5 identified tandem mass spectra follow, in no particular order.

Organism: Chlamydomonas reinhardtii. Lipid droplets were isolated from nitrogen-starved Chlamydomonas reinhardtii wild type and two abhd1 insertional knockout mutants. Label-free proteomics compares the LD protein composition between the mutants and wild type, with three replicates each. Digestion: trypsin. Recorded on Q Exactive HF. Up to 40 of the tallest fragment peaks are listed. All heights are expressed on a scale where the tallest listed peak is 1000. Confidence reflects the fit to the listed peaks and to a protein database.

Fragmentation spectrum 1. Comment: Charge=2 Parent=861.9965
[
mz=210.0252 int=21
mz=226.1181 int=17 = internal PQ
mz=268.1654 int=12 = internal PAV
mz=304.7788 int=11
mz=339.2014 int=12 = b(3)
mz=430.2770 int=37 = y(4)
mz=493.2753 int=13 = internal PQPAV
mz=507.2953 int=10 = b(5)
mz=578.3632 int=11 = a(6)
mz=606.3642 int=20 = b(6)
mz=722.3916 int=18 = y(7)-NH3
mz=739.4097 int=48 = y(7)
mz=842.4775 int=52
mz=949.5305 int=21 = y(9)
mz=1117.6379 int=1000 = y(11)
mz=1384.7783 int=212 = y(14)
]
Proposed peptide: LPQPAVPAPIPPDLAAR (0.90)
Formula: C80H131N21O21; Calculated mass: 1721.9828 Da; Precursor error: -2.5 ppm; Intensity explained: 94%; Order not fixed by the main ion series: L1-Q3, P4-A5, P7-A8, P9-I10, P11-D13, L14-R17

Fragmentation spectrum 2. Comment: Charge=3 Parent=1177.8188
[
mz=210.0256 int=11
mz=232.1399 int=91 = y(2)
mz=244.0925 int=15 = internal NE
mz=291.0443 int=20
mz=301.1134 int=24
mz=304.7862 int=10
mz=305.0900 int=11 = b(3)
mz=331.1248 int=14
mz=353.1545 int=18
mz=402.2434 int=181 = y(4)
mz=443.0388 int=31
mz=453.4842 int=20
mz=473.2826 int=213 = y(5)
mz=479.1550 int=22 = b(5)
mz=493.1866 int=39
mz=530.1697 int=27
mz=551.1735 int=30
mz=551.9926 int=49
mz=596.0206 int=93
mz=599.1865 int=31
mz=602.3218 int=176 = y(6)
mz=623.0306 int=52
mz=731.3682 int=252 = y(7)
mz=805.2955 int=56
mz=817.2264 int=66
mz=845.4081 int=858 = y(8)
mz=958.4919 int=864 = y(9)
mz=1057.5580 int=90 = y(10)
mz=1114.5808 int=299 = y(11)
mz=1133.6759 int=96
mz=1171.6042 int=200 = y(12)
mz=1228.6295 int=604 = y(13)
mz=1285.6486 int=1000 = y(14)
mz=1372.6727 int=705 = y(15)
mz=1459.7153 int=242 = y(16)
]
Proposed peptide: C[+57.0215]GSSSSSSGSSSSSGSSSSSSSSSSSGGGGVLNEEAGLGR (0.90)
Formula: C129H215N45O69S; Calculated mass: 3530.4419 Da; Precursor error: -2.1 ppm; Intensity explained: 89%; Order not fixed by the main ion series: C1-S3, S6-S24, G37-L38, G39-R40

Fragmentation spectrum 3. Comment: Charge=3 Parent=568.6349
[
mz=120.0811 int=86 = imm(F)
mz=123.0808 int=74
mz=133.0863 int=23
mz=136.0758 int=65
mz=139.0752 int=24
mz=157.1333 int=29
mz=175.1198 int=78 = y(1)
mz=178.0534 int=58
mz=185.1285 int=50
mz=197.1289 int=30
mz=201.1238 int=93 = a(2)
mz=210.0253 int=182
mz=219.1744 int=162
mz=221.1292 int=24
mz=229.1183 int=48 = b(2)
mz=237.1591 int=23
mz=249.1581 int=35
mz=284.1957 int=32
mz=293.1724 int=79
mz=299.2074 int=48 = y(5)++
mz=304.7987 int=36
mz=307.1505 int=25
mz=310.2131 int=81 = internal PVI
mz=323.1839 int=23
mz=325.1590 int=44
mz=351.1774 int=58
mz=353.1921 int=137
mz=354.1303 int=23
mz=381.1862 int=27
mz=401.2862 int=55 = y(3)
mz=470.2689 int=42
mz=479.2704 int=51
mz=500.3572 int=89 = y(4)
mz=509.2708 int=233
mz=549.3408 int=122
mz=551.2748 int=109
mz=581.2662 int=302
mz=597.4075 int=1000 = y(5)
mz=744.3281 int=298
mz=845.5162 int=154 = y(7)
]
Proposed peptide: DLTSVNNDTFPVIIR (0.90)
Formula: C75H122N20O25; Calculated mass: 1702.8890 Da; Precursor error: -3.6 ppm; Intensity explained: 42%; Order not fixed by the main ion series: D1-L2, T3-D8, T9-F10

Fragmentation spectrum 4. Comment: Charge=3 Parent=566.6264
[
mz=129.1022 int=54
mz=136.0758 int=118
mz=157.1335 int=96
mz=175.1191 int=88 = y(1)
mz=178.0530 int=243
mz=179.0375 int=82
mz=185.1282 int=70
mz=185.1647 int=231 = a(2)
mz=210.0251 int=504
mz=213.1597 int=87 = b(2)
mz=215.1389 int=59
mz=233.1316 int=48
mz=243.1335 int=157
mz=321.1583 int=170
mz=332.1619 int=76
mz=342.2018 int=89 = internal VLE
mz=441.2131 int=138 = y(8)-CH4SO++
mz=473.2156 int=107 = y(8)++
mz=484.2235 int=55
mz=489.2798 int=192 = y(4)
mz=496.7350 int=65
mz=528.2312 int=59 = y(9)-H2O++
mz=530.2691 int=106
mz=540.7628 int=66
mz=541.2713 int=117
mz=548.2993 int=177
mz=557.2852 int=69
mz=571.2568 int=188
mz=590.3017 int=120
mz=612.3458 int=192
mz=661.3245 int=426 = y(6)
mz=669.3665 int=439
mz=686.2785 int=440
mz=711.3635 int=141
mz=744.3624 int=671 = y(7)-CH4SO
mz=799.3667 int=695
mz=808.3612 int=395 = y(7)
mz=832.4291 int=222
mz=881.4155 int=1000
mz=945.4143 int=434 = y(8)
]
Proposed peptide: LVLEVAQHM[+15.9949]GDNTVR (0.90)
Formula: C71H120N22O24S; Calculated mass: 1696.8567 Da; Precursor error: +0.4 ppm; Intensity explained: 34%; Order not fixed by the main ion series: L1-V2, L3-Q7, G10-D11, N12-V14

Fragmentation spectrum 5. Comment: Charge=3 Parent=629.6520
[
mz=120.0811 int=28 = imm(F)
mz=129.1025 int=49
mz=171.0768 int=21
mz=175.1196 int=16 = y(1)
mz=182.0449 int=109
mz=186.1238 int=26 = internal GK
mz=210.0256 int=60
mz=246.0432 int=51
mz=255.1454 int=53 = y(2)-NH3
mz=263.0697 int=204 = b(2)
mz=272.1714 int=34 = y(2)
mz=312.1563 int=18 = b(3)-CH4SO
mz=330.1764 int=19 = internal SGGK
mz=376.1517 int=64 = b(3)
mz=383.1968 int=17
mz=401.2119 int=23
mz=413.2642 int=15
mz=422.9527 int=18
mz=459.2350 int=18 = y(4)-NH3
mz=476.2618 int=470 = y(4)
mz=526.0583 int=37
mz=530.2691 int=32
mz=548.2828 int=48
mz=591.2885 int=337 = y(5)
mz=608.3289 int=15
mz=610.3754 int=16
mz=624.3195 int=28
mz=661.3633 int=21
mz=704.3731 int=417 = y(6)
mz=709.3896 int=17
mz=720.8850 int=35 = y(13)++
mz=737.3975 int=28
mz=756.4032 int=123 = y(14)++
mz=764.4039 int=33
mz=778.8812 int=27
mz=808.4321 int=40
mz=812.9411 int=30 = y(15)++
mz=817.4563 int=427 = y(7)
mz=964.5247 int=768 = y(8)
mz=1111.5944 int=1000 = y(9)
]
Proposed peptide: DM[+15.9949]IASGGKFFLIDGFPR (0.99)
Formula: C87H131N21O24S; Calculated mass: 1885.9397 Da; Precursor error: -2.9 ppm; Intensity explained: 85%; Order not fixed by the main ion series: D1-M2, S5-K8, G14-F15